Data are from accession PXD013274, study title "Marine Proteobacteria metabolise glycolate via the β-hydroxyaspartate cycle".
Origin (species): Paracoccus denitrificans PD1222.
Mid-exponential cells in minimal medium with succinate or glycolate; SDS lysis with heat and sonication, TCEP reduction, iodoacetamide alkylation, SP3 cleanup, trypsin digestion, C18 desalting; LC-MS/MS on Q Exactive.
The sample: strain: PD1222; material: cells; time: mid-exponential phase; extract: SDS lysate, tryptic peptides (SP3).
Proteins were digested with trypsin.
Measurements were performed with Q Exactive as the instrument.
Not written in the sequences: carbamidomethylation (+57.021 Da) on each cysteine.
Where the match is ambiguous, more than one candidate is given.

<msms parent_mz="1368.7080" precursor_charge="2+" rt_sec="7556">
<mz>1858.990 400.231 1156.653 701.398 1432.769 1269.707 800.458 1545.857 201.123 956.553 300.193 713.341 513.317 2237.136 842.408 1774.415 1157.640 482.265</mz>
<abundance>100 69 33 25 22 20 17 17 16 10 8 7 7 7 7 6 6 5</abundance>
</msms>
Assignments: y4 (400.231), y5 (513.317), y7 (701.398), y8 (800.458), y10 (956.553), y12 (1156.653), y13 (1269.707), y14 (1432.769), y15 (1545.857), y18 (1858.990), y22 (2237.136), b2 (201.123), b3 (300.193), b5-18 (482.265), b8-18 (713.341)
Suggested sequence: TVVAESGSFPTDLYIAEGVVSTLPGAR (0.99)
Molecular formula: C122H194N30O41 | Calculated monoisotopic mass: 2735.4018 Da | Mass error: -0.1 ppm | Intensity explained: 95% | Bonds covered: 13 of 26 | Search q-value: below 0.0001 | Species: Paracoccus denitrificans | Precursor neutral mass: 2735.401 Da